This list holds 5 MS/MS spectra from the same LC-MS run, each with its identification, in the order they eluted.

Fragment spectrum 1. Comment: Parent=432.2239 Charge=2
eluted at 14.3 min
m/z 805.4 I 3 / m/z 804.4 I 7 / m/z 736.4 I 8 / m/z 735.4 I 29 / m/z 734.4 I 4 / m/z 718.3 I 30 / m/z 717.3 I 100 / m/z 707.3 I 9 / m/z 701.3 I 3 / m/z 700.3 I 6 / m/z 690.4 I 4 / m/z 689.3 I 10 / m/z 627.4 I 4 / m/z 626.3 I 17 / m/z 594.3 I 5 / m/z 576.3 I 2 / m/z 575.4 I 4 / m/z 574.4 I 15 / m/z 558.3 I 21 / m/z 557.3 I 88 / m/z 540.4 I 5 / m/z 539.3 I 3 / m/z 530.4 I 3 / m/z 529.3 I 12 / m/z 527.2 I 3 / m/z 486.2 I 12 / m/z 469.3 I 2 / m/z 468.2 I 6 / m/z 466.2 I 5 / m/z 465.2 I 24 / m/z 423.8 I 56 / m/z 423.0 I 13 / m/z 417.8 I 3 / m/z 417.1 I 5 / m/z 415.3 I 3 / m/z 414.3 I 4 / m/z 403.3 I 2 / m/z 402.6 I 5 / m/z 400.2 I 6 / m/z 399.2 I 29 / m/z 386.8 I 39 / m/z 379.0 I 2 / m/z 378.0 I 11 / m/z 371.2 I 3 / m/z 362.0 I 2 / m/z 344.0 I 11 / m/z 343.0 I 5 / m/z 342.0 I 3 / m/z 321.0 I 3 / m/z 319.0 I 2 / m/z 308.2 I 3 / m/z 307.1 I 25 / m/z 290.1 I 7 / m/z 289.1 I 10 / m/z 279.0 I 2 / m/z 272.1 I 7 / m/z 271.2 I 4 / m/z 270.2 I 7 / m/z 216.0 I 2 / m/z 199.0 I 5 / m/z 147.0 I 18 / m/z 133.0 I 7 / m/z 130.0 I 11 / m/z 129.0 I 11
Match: RIESAC[+57.0215]K
Match confidence: 99%
Molecular formula: C34H62N12O12S
Theoretical neutral mass: 862.4331 Da
Precursor mass error: +0.2 ppm
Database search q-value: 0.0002
Order not fixed by the main ion series: none
Ions assigned:
m/z 805.4 I 3 n/a / m/z 804.4 I 7 n/a / m/z 736.4 I 8 n/a / m/z 735.4 I 29 n/a / m/z 734.4 I 4 n/a / m/z 718.3 I 30 b6 13C / m/z 717.3 I 100 b6 / m/z 707.3 I 9 y6 / m/z 701.3 I 3 b6-NH3 13C / m/z 700.3 I 6 b6-NH3 / m/z 690.4 I 4 n/a / m/z 689.3 I 10 y6-H2O or a6 / m/z 627.4 I 4 n/a / m/z 626.3 I 17 n/a / m/z 594.3 I 5 y5 / m/z 576.3 I 2 n/a / m/z 575.4 I 4 n/a / m/z 574.4 I 15 n/a / m/z 558.3 I 21 b5 13C / m/z 557.3 I 88 b5 / m/z 540.4 I 5 n/a / m/z 539.3 I 3 b5-H2O / m/z 530.4 I 3 n/a / m/z 529.3 I 12 a5 / m/z 527.2 I 3 n/a / m/z 486.2 I 12 b4 / m/z 469.3 I 2 n/a / m/z 468.2 I 6 b4-H2O / m/z 466.2 I 5 y4 13C / m/z 465.2 I 24 y4 / m/z 423.8 I 56 n/a / m/z 423.0 I 13 prec-H2O++ / m/z 417.8 I 3 n/a / m/z 417.1 I 5 n/a / m/z 415.3 I 3 n/a / m/z 414.3 I 4 n/a / m/z 403.3 I 2 n/a / m/z 402.6 I 5 n/a / m/z 400.2 I 6 b3 13C / m/z 399.2 I 29 b3 / m/z 386.8 I 39 n/a / m/z 379.0 I 2 n/a / m/z 378.0 I 11 n/a / m/z 371.2 I 3 a3 / m/z 362.0 I 2 n/a / m/z 344.0 I 11 n/a / m/z 343.0 I 5 n/a / m/z 342.0 I 3 n/a / m/z 321.0 I 3 n/a / m/z 319.0 I 2 n/a / m/z 308.2 I 3 n/a / m/z 307.1 I 25 y2 / m/z 290.1 I 7 n/a / m/z 289.1 I 10 y2-H2O / m/z 279.0 I 2 n/a / m/z 272.1 I 7 n/a / m/z 271.2 I 4 n/a / m/z 270.2 I 7 b2 / m/z 216.0 I 2 n/a / m/z 199.0 I 5 n/a / m/z 147.0 I 18 y1 / m/z 133.0 I 7 n/a / m/z 130.0 I 11 n/a / m/z 129.0 I 11 a1 or y1-H2O

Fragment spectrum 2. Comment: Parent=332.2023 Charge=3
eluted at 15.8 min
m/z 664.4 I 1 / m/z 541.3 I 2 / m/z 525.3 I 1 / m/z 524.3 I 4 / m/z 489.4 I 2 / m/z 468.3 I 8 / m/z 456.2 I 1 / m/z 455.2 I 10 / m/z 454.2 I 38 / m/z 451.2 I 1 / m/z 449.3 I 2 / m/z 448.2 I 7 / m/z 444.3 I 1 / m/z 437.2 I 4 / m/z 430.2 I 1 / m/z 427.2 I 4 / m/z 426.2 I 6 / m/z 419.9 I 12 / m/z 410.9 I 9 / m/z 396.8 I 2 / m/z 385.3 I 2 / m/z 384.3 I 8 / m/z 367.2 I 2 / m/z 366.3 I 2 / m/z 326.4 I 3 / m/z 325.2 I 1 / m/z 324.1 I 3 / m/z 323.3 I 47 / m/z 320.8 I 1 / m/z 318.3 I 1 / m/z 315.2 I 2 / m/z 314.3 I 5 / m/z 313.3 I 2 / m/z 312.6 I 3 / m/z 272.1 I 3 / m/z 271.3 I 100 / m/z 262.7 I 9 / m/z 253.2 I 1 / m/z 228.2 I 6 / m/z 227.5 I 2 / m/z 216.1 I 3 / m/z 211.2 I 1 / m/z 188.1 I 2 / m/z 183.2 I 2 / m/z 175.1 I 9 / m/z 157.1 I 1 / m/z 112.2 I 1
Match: RAPEPIRR
Match confidence: 99%
Molecular formula: C42H75N17O11
Theoretical neutral mass: 993.5832 Da
Precursor mass error: +1.9 ppm
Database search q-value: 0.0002
Order not fixed by the main ion series: P3-E4, P5-R7
Ions assigned:
m/z 664.4 I 1 n/a / m/z 541.3 I 2 n/a / m/z 525.3 I 1 y4-NH3 13C / m/z 524.3 I 4 y4-NH3 / m/z 489.4 I 2 n/a / m/z 468.3 I 8 n/a / m/z 456.2 I 1 n/a / m/z 455.2 I 10 b4 13C / m/z 454.2 I 38 b4 / m/z 451.2 I 1 n/a / m/z 449.3 I 2 n/a / m/z 448.2 I 7 n/a / m/z 444.3 I 1 n/a / m/z 437.2 I 4 b4-NH3 / m/z 430.2 I 1 n/a / m/z 427.2 I 4 n/a / m/z 426.2 I 6 n/a / m/z 419.9 I 12 y7++ / m/z 410.9 I 9 b7++ or y7-H2O++ / m/z 396.8 I 2 n/a / m/z 385.3 I 2 n/a / m/z 384.3 I 8 y6++ / m/z 367.2 I 2 n/a / m/z 366.3 I 2 n/a / m/z 326.4 I 3 prec-H2O+++ / m/z 325.2 I 1 n/a / m/z 324.1 I 3 n/a / m/z 323.3 I 47 n/a / m/z 320.8 I 1 n/a / m/z 318.3 I 1 n/a / m/z 315.2 I 2 n/a / m/z 314.3 I 5 y2-NH3 / m/z 313.3 I 2 n/a / m/z 312.6 I 3 n/a / m/z 272.1 I 3 n/a / m/z 271.3 I 100 y4++ / m/z 262.7 I 9 n/a / m/z 253.2 I 1 n/a / m/z 228.2 I 6 b2 / m/z 227.5 I 2 n/a / m/z 216.1 I 3 n/a / m/z 211.2 I 1 n/a / m/z 188.1 I 2 n/a / m/z 183.2 I 2 n/a / m/z 175.1 I 9 y1 / m/z 157.1 I 1 n/a / m/z 112.2 I 1 n/a

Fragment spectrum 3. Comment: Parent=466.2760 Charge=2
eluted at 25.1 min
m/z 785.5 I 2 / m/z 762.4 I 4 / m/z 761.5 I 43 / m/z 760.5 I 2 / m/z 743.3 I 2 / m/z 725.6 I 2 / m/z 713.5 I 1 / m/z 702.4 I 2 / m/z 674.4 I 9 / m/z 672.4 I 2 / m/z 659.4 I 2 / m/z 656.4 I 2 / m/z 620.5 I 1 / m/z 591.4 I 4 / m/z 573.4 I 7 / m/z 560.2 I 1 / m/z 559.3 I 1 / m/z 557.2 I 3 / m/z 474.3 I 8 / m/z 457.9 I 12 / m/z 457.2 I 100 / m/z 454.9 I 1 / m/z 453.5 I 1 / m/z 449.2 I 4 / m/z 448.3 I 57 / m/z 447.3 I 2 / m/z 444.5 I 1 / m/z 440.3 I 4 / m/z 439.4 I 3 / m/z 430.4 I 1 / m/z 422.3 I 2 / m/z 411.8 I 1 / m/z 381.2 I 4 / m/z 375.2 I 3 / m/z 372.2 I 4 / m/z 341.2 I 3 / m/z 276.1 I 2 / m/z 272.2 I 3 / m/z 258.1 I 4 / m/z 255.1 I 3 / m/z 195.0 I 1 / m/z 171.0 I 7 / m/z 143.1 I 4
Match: GLSTVVVEK
Match confidence: 99%
Molecular formula: C41H74N10O14
Theoretical neutral mass: 930.5386 Da
Precursor mass error: -1.2 ppm
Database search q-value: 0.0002
Order not fixed by the main ion series: G1-L2, E8-K9
Ions assigned:
m/z 785.5 I 2 n/a / m/z 762.4 I 4 y7 13C / m/z 761.5 I 43 y7 / m/z 760.5 I 2 n/a / m/z 743.3 I 2 n/a / m/z 725.6 I 2 n/a / m/z 713.5 I 1 n/a / m/z 702.4 I 2 n/a / m/z 674.4 I 9 y6 / m/z 672.4 I 2 n/a / m/z 659.4 I 2 n/a / m/z 656.4 I 2 n/a / m/z 620.5 I 1 n/a / m/z 591.4 I 4 n/a / m/z 573.4 I 7 y5 / m/z 560.2 I 1 n/a / m/z 559.3 I 1 n/a / m/z 557.2 I 3 b6 / m/z 474.3 I 8 y4 / m/z 457.9 I 12 n/a / m/z 457.2 I 100 prec-H2O++ / m/z 454.9 I 1 n/a / m/z 453.5 I 1 n/a / m/z 449.2 I 4 n/a / m/z 448.3 I 57 n/a / m/z 447.3 I 2 n/a / m/z 444.5 I 1 n/a / m/z 440.3 I 4 b5-H2O / m/z 439.4 I 3 n/a / m/z 430.4 I 1 n/a / m/z 422.3 I 2 n/a / m/z 411.8 I 1 n/a / m/z 381.2 I 4 y7++ / m/z 375.2 I 3 y3 / m/z 372.2 I 4 y7-H2O++ / m/z 341.2 I 3 b4-H2O / m/z 276.1 I 2 y2 / m/z 272.2 I 3 n/a / m/z 258.1 I 4 n/a / m/z 255.1 I 3 n/a / m/z 195.0 I 1 n/a / m/z 171.0 I 7 b2 / m/z 143.1 I 4 a2

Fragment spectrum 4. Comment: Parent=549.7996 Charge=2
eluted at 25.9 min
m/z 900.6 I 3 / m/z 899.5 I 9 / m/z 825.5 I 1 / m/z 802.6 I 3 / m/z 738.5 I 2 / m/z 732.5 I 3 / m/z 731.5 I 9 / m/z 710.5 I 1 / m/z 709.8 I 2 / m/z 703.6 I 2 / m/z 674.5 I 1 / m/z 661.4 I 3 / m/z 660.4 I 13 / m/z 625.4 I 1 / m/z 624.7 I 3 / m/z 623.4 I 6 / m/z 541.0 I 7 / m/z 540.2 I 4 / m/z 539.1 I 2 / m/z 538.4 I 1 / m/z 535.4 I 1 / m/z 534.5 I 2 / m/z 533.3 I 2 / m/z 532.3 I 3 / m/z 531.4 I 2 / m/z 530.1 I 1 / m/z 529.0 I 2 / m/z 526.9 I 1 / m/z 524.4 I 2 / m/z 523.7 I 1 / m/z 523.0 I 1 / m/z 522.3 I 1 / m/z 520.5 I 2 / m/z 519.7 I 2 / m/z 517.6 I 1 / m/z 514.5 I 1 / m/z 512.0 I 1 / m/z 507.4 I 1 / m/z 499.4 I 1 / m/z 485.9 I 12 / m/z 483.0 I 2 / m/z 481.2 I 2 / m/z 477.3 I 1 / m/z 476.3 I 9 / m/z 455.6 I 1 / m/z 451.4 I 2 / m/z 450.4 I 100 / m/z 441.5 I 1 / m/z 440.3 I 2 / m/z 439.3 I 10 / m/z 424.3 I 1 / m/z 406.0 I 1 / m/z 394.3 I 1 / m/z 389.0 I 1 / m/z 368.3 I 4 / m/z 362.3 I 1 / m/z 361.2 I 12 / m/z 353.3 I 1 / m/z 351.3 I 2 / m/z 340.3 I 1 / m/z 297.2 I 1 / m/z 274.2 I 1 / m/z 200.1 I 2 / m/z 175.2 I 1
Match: AGAPAALADSVR
Match confidence: 99%
Molecular formula: C46H79N15O16
Theoretical neutral mass: 1097.5829 Da
Precursor mass error: +1.6 ppm
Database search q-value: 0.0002
Order not fixed by the main ion series: A1-G2, L7-A8, S10-R12
Ions assigned:
m/z 900.6 I 3 y9 13C / m/z 899.5 I 9 y9 / m/z 825.5 I 1 n/a / m/z 802.6 I 3 y8 / m/z 738.5 I 2 b9 / m/z 732.5 I 3 y7 13C / m/z 731.5 I 9 y7 / m/z 710.5 I 1 n/a / m/z 709.8 I 2 n/a / m/z 703.6 I 2 n/a / m/z 674.5 I 1 n/a / m/z 661.4 I 3 y6 13C / m/z 660.4 I 13 y6 / m/z 625.4 I 1 n/a / m/z 624.7 I 3 n/a / m/z 623.4 I 6 b8 / m/z 541.0 I 7 prec-H2O++ / m/z 540.2 I 4 n/a / m/z 539.1 I 2 n/a / m/z 538.4 I 1 n/a / m/z 535.4 I 1 n/a / m/z 534.5 I 2 b7-H2O / m/z 533.3 I 2 n/a / m/z 532.3 I 3 n/a / m/z 531.4 I 2 n/a / m/z 530.1 I 1 n/a / m/z 529.0 I 2 n/a / m/z 526.9 I 1 n/a / m/z 524.4 I 2 a7 / m/z 523.7 I 1 n/a / m/z 523.0 I 1 n/a / m/z 522.3 I 1 n/a / m/z 520.5 I 2 n/a / m/z 519.7 I 2 n/a / m/z 517.6 I 1 n/a / m/z 514.5 I 1 n/a / m/z 512.0 I 1 n/a / m/z 507.4 I 1 n/a / m/z 499.4 I 1 n/a / m/z 485.9 I 12 y10++ / m/z 483.0 I 2 n/a / m/z 481.2 I 2 n/a / m/z 477.3 I 1 y4 13C / m/z 476.3 I 9 y4 / m/z 455.6 I 1 n/a / m/z 451.4 I 2 n/a / m/z 450.4 I 100 y9++ / m/z 441.5 I 1 n/a / m/z 440.3 I 2 b6 13C / m/z 439.3 I 10 b6 / m/z 424.3 I 1 n/a / m/z 406.0 I 1 n/a / m/z 394.3 I 1 n/a / m/z 389.0 I 1 n/a / m/z 368.3 I 4 b5 / m/z 362.3 I 1 y3 13C / m/z 361.2 I 12 y3 / m/z 353.3 I 1 n/a / m/z 351.3 I 2 n/a / m/z 340.3 I 1 n/a / m/z 297.2 I 1 n/a / m/z 274.2 I 1 n/a / m/z 200.1 I 2 n/a / m/z 175.2 I 1 n/a

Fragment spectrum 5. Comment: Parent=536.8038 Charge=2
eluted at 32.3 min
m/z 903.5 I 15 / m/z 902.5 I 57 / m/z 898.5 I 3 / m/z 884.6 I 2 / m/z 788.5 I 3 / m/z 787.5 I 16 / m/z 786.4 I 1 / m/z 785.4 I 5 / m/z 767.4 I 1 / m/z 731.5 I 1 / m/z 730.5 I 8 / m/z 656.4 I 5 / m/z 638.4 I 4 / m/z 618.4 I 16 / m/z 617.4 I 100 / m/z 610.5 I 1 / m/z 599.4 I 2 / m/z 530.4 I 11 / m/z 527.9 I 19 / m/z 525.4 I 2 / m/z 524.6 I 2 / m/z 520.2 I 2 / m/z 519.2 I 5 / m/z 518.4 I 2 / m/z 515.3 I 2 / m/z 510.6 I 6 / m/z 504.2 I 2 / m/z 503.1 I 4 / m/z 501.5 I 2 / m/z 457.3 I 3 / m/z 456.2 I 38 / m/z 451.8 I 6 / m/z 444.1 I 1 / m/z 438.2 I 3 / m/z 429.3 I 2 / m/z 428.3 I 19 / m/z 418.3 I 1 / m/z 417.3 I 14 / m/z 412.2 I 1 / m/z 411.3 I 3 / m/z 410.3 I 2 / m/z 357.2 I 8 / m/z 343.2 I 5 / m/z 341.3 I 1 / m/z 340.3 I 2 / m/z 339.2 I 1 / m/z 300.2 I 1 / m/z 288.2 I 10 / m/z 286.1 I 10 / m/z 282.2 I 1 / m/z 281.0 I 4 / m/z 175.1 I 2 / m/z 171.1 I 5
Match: AVDGISLELR
Match confidence: 99%
Molecular formula: C46H81N13O16
Theoretical neutral mass: 1071.5924 Da
Precursor mass error: +0.6 ppm
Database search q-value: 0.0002
Order not fixed by the main ion series: A1-V2
Ions assigned:
m/z 903.5 I 15 y8 13C / m/z 902.5 I 57 y8 / m/z 898.5 I 3 b9 / m/z 884.6 I 2 y8-H2O / m/z 788.5 I 3 y7 13C / m/z 787.5 I 16 y7 / m/z 786.4 I 1 b8 13C / m/z 785.4 I 5 b8 / m/z 767.4 I 1 n/a / m/z 731.5 I 1 y6 13C / m/z 730.5 I 8 y6 / m/z 656.4 I 5 b7 / m/z 638.4 I 4 b7-H2O / m/z 618.4 I 16 y5 13C / m/z 617.4 I 100 y5 / m/z 610.5 I 1 n/a / m/z 599.4 I 2 n/a / m/z 530.4 I 11 y4 / m/z 527.9 I 19 prec-H2O++ / m/z 525.4 I 2 b6-H2O / m/z 524.6 I 2 n/a / m/z 520.2 I 2 n/a / m/z 519.2 I 5 n/a / m/z 518.4 I 2 n/a / m/z 515.3 I 2 n/a / m/z 510.6 I 6 n/a / m/z 504.2 I 2 n/a / m/z 503.1 I 4 n/a / m/z 501.5 I 2 n/a / m/z 457.3 I 3 b5 13C / m/z 456.2 I 38 b5 / m/z 451.8 I 6 y8++ / m/z 444.1 I 1 n/a / m/z 438.2 I 3 b5-H2O / m/z 429.3 I 2 n/a / m/z 428.3 I 19 a5 / m/z 418.3 I 1 y3 13C / m/z 417.3 I 14 y3 / m/z 412.2 I 1 n/a / m/z 411.3 I 3 n/a / m/z 410.3 I 2 n/a / m/z 357.2 I 8 n/a / m/z 343.2 I 5 b4 / m/z 341.3 I 1 n/a / m/z 340.3 I 2 n/a / m/z 339.2 I 1 n/a / m/z 300.2 I 1 n/a / m/z 288.2 I 10 y2 / m/z 286.1 I 10 b3 / m/z 282.2 I 1 n/a / m/z 281.0 I 4 n/a / m/z 175.1 I 2 y1 / m/z 171.1 I 5 b2

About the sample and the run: Species of origin: Mycobacterium tuberculosis variant bovis BCG. The proteomes of membrane vesicles (extracellular vesicles) from Mycobacterium bovis BCG were compared between two culture conditions: static culture in Sauton's medium, used for vaccine production, and planktonic culture in Mueller-Hinton II broth. Two samples came from each condition. Sample conditions: strain: BCG; material: membrane vesicles; extract: SDS-PAGE in-gel tryptic digest. Digestion was done with trypsin. Instrument of acquisition: LTQ Orbitrap Velos Pro. Fragments were measured at unit resolution, so match them within 0.5 m/z.